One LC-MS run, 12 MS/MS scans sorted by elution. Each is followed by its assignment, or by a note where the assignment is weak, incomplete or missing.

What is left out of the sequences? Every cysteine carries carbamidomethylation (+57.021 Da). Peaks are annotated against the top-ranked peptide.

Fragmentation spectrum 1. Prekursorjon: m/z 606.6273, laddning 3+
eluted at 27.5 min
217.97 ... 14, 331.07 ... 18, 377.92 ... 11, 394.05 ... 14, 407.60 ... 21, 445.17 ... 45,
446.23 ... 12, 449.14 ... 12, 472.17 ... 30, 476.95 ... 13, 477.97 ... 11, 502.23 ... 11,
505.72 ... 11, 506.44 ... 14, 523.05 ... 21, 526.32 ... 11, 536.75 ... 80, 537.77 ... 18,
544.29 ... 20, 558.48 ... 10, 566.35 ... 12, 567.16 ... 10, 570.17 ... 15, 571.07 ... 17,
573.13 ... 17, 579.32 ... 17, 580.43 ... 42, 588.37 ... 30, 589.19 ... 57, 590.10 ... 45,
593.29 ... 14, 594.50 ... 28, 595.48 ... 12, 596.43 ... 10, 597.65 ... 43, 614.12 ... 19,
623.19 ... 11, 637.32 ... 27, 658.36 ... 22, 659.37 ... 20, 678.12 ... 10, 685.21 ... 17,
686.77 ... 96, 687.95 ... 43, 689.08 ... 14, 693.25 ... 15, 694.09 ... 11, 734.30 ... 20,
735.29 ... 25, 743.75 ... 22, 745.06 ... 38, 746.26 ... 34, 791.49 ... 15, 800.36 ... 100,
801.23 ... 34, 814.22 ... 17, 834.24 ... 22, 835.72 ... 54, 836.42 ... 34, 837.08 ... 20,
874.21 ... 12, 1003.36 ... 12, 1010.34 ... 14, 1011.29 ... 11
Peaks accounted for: {"y2": 217.97, "y3": 331.07, "b7++": 407.60, "y4": 445.17, "y4 isotope": 446.23, "b8++": 472.17, "y9++": 502.23, "y5-H2O": 526.32, "b9++": 536.75, "y5": 544.29, "b10++": 580.43, "b5": 614.12, "b11++": 637.32, "y6": 658.36, "b6": 685.21, "b12++": 686.77, "b13++": 743.75, "y7": 745.06, "b14++": 800.36, "b7": 814.22, "b15++": 835.72, "y8": 874.21, "y9": 1003.36}
Candidates:
- RQAEEAEEQ(+0.98)SNVNLAK isolated at M+1, 90%

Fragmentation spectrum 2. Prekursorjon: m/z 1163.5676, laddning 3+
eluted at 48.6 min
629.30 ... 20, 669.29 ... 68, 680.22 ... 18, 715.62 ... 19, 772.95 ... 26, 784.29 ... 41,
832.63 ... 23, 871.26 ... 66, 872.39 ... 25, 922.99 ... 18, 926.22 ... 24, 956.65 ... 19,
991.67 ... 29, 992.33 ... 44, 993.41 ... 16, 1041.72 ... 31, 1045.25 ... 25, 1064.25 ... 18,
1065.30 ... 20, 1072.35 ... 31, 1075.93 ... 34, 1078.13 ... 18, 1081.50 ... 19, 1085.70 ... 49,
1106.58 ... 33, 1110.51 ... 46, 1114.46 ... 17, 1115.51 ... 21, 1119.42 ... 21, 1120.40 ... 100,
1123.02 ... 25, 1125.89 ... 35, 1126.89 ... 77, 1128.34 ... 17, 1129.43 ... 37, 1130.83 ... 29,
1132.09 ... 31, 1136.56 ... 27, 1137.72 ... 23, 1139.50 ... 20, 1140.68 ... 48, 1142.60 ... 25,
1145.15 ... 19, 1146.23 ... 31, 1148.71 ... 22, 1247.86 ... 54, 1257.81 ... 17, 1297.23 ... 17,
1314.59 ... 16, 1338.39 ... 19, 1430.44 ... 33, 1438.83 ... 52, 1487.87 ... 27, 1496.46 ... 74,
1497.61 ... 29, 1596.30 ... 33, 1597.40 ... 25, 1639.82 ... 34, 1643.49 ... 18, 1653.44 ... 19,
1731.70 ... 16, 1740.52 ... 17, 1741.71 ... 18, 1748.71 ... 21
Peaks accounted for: {"y6": 669.29, "y13++": 680.22, "y15++": 772.95, "y7": 784.29, "y17++": 871.26, "y19++": 992.33, "y20++": 1041.72, "b20++": 1065.30, "y32+++": 1125.89, "y22++": 1128.34, "b21++": 1130.83, "y25++": 1338.39, "y14": 1430.44, "y27++": 1438.83, "y28++": 1496.46, "y30++": 1596.30, "y31++": 1639.82, "b16": 1748.71}
Candidates:
- IPSTVDSNYQQSSVNQPVNAMSSQAAN(+0.98)ARPTPK, 80%

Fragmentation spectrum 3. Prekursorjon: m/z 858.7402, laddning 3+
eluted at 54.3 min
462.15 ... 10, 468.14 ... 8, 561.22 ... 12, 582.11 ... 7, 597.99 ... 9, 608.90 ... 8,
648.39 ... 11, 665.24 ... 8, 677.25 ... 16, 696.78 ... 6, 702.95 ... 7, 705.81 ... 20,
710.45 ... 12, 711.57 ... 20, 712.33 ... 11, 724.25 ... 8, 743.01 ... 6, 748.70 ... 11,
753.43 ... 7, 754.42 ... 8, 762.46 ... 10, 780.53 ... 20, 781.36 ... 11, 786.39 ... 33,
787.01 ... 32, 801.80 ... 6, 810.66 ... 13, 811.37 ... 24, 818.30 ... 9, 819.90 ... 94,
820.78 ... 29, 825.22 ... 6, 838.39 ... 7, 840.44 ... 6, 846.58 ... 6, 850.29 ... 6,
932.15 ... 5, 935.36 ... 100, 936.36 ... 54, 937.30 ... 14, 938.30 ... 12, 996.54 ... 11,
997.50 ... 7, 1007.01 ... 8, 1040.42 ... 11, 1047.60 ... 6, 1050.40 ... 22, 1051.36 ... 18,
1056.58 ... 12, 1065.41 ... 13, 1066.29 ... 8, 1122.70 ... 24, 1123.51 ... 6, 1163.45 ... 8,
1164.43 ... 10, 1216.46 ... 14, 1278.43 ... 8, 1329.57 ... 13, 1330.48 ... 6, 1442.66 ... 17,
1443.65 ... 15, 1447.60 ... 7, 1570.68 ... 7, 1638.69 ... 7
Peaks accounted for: {"y4": 462.15, "y8++": 468.14, "y5": 561.22, "b5": 582.11, "b12++": 648.39, "b13-H2O++": 696.78, "b13++": 705.81, "y19+++": 710.45, "y6": 724.25, "y20+++": 748.70, "b14-H2O++": 753.43, "y14++": 754.42, "b14++": 762.46, "y21+++": 786.39, "b15-H2O++": 810.66, "y15++": 818.30, "b15++": 819.90, "b7": 825.22, "y7": 838.39, "y17++": 932.15, "y8": 935.36, "y8 isotope": 936.36, "y18++": 996.54, "b18++": 1007.01, "b19-H2O++": 1047.60, "y9": 1050.40, "y9 isotope": 1051.36, "b19++": 1056.58, "y19++": 1065.41, "y20++": 1122.70, "y10": 1163.45, "b15": 1638.69}
Candidates:
- TDLN(+0.98)HENLKGGDDLDPNYVLSSR isolated at M+1, 70%
- TDLNHEN(+0.98)LKGGDDLDPNYVLSSR isolated at M+1, 20%

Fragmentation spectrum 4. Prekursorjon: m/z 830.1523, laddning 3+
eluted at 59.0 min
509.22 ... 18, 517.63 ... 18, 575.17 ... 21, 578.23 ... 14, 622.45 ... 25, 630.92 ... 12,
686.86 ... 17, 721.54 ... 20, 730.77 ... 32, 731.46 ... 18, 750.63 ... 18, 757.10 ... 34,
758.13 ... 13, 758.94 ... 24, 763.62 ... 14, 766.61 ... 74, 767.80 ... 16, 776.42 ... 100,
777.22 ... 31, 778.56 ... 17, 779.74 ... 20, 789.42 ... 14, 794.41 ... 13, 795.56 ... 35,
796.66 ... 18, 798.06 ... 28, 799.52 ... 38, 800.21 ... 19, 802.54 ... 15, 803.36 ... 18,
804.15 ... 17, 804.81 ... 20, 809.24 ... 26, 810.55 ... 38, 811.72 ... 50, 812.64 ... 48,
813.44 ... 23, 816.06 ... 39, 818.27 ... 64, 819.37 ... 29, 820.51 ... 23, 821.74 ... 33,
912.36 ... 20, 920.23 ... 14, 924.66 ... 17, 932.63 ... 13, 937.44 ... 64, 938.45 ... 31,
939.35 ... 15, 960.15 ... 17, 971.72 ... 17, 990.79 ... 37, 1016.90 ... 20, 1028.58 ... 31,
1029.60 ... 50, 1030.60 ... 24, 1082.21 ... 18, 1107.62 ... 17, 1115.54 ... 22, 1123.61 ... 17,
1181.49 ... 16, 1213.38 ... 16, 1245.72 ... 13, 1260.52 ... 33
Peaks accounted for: {"y4": 509.22, "y16+++": 575.17, "y5 or y11++": 622.45, "b13++": 686.86, "y6 or b14-H2O++": 721.54, "b14++": 730.77, "y14++": 776.42, "y15++": 811.72, "y7": 818.27, "y7 isotope": 819.37, "y17++": 912.36, "b18-H2O++": 924.66, "b9": 937.44, "b9 isotope": 938.45, "y9": 1028.58, "y10": 1115.54}
Candidates:
- RPIPISTTAPPIQSPLPVIPHQK isolated at M+1, 85%

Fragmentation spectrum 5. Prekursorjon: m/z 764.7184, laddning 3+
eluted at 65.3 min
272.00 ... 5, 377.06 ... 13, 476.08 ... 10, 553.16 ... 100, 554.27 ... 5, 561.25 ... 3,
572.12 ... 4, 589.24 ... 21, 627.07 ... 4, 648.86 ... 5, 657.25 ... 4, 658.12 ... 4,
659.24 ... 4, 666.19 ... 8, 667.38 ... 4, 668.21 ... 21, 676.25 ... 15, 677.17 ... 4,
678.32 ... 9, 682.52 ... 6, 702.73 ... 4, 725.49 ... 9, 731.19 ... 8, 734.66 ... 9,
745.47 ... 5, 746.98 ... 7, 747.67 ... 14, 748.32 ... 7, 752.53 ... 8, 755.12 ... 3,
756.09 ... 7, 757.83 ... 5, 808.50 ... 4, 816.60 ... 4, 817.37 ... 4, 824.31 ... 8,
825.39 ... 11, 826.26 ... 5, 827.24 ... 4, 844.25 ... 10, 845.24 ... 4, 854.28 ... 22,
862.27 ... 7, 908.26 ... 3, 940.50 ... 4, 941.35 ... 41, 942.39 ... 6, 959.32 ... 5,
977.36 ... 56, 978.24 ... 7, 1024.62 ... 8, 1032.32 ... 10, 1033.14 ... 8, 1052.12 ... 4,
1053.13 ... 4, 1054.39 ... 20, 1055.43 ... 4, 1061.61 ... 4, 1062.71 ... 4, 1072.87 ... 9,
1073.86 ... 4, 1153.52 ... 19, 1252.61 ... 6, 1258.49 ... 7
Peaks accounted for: none
Candidates: unassigned

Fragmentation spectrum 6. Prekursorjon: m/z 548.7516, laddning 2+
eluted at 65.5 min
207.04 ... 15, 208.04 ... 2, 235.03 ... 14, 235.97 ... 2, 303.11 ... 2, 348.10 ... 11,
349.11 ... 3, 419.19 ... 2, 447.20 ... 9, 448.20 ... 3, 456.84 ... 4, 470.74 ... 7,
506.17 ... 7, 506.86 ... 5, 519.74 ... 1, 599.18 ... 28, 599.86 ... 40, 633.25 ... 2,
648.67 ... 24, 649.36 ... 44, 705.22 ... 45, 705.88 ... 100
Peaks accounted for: none
Candidates: not identified

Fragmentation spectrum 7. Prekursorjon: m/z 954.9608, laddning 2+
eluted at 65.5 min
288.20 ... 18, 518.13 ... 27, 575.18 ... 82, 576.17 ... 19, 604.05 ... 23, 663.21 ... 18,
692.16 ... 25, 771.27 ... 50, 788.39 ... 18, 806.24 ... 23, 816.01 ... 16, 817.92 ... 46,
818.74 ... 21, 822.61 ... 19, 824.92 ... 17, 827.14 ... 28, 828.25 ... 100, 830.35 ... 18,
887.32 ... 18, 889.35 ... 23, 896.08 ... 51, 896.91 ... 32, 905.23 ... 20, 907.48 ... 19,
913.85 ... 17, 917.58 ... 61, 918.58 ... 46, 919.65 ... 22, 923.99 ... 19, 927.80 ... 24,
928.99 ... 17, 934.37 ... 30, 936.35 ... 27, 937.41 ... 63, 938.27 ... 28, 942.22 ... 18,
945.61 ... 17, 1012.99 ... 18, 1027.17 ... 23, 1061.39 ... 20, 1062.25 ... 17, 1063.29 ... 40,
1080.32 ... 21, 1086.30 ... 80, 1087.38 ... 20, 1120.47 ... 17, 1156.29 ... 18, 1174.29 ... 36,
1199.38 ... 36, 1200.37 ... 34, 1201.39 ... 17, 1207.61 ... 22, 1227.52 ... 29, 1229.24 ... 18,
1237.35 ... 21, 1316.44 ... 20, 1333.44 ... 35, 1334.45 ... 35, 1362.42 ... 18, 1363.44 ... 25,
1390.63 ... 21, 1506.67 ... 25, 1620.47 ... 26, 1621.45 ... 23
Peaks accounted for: {"y4": 518.13, "y5": 575.18, "y5 isotope": 576.17, "b6-NH3": 692.16, "y7": 771.27, "y8": 828.25, "precursor-H2O++": 945.61, "b9-NH3": 1063.29, "b9": 1080.32, "y10": 1086.30, "y10 isotope": 1087.38, "y11": 1199.38, "y11 isotope": 1200.37, "b12-NH3": 1316.44, "b12": 1333.44, "b12 isotope": 1334.45, "y12": 1362.42, "b13": 1390.63, "b15": 1620.47, "b15 isotope": 1621.45}
Candidates:
- FLGNNYLEEGPVGN(+0.98)DIR isolated at M+1, 90%

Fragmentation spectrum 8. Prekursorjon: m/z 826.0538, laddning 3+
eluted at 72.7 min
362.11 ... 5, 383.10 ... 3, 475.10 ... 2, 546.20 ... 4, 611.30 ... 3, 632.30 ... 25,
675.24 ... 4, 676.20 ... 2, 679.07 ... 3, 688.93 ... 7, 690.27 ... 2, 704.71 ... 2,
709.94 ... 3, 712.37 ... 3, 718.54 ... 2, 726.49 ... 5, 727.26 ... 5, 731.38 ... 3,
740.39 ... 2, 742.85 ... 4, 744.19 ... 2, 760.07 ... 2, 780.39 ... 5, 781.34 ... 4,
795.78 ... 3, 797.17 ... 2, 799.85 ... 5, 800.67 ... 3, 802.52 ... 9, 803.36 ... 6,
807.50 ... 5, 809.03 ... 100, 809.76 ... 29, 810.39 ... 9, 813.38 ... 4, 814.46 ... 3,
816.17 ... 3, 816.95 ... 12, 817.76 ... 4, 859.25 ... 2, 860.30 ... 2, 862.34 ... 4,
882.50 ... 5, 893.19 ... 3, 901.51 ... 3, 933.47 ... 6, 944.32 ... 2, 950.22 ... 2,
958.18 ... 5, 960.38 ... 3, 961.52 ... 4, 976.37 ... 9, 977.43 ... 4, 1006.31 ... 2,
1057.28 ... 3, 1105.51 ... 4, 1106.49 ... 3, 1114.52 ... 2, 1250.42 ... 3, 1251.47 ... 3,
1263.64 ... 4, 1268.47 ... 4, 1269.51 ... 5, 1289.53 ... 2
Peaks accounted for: none
Candidates: not identified

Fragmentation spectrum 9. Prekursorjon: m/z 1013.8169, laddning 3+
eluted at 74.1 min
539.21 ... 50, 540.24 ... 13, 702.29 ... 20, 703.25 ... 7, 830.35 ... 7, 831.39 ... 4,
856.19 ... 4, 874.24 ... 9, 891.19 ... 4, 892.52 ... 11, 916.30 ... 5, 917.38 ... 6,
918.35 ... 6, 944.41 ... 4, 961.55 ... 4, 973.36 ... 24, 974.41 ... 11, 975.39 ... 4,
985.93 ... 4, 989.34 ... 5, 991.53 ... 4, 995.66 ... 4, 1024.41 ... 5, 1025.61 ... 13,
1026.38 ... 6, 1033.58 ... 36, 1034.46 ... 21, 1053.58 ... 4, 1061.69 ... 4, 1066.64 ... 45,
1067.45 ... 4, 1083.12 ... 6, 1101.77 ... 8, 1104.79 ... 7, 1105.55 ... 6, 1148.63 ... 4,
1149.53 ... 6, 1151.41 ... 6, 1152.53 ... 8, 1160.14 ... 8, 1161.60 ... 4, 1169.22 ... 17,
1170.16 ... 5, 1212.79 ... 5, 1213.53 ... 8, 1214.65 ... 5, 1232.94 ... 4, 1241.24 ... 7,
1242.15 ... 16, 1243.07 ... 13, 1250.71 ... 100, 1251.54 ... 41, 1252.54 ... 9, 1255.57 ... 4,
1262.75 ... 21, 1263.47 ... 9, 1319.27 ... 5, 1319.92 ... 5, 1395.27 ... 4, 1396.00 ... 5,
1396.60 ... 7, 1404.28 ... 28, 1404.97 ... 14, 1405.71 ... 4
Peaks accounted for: {"y5": 539.21, "y5 isotope": 540.24, "y6": 702.29, "y6 isotope": 703.25, "b9": 874.24, "y15++": 892.52, "y8": 917.38, "b18++": 944.41, "b10": 973.36, "b10 isotope": 974.41, "y18++": 1033.58, "y19++": 1083.12, "y20++": 1148.63, "y10": 1151.41, "b22++": 1169.22, "b23++": 1250.71, "b13": 1255.57, "y22++": 1262.75, "y11-NH3": 1263.47, "y23++": 1319.27, "b26++": 1404.28}
Candidates:
- SGDAAIVEMVPGKPM(+15.99)CVESFSQYPPLGR isolated at M+1, 85%

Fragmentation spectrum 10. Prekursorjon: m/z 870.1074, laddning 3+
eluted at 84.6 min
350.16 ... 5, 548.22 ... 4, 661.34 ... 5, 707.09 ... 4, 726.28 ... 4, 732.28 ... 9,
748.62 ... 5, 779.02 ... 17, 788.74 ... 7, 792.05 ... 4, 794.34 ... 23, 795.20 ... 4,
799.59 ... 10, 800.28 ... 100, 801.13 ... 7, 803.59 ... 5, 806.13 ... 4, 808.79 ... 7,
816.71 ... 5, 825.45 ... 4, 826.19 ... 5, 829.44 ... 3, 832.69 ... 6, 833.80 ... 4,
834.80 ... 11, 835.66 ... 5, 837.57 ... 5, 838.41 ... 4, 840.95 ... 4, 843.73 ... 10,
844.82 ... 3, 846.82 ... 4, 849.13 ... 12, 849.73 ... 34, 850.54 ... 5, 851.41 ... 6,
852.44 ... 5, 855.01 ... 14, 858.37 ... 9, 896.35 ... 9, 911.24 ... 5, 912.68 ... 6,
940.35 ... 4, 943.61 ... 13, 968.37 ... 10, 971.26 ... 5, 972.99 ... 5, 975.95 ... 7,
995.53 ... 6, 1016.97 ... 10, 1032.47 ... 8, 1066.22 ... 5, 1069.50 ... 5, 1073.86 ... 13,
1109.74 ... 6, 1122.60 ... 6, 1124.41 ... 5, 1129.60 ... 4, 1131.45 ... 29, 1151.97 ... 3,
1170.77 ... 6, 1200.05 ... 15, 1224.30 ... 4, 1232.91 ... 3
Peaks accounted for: none
Candidates: no confident match

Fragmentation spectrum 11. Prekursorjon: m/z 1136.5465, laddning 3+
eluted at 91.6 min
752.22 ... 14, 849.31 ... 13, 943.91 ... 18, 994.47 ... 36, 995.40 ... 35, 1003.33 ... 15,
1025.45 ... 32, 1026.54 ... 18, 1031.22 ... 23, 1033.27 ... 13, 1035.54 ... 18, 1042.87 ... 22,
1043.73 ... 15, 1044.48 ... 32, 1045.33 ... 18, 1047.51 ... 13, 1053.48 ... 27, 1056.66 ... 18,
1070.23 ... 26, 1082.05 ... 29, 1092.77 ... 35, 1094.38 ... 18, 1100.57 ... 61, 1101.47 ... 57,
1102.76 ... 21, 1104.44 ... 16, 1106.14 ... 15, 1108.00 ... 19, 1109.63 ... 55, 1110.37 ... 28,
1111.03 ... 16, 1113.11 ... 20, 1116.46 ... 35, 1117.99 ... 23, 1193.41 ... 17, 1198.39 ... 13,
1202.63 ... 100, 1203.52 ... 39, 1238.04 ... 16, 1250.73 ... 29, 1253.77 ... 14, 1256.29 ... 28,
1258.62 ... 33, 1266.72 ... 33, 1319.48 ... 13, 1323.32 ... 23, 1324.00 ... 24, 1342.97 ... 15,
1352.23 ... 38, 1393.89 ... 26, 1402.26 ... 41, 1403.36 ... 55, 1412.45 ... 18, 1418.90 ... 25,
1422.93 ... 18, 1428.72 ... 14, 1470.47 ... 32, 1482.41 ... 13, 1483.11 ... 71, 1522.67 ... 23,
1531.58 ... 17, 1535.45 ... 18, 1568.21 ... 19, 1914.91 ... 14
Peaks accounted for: {"y7": 849.31, "y19++": 994.47, "b9": 1003.33, "y29+++": 1031.22, "y20++": 1044.48, "y9": 1053.48, "y21++": 1100.57, "y23++": 1202.63, "y24++": 1266.72, "y25++": 1323.32, "y27++": 1402.26, "y14": 1412.45, "y28++": 1482.41}
Candidates:
- LSDQCTGLQGFLVFHSFGGGTGSGFTSLLMER isolated at M+1, 30%
- LSDQ(+0.98)CTGLQGFLVFHSFGGGTGSGFTSLLMER, 5%

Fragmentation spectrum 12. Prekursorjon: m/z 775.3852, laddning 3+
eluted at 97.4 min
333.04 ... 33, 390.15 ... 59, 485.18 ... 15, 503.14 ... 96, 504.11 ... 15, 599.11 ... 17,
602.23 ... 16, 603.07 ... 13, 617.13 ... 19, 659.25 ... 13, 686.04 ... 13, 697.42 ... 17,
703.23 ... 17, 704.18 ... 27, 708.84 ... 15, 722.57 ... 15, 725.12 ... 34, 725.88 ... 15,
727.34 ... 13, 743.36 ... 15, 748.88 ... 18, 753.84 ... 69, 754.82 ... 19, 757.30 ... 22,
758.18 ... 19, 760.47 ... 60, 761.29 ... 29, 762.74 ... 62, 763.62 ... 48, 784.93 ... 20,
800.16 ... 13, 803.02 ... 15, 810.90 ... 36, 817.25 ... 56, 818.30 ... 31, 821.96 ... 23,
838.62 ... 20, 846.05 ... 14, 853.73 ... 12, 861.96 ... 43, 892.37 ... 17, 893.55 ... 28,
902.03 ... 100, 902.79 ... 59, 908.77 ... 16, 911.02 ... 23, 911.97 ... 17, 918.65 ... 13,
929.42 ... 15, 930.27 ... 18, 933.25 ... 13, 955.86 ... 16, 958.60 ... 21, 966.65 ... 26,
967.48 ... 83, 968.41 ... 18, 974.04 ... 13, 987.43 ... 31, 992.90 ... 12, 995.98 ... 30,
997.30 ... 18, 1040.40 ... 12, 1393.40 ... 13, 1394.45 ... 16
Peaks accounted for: {"y3": 333.04, "y4": 390.15, "y5-H2O": 485.18, "y5": 503.14, "y5 isotope": 504.11, "b5-H2O": 599.11, "y6": 602.23, "b5": 617.13, "b12++": 697.42, "y7": 703.23, "b6": 704.18, "b13++": 753.84, "y8": 760.47, "y8 isotope": 761.29, "b15++ or y16++": 810.90, "y9": 817.25, "y9 isotope": 818.30, "y17++": 853.73, "b17-H2O++": 902.03, "b17++": 911.02, "y18++": 918.65, "b18-H2O++": 958.60, "b18++": 967.48, "b19++": 995.98, "b12": 1393.40}
Candidates:
- EATWESVSMMLQLGGTVIGSAR isolated at M+1, 90%

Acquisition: Enzyme: trypsin. Frag. method: CID. Expect fragment mass errors of up to 0.5 m/z.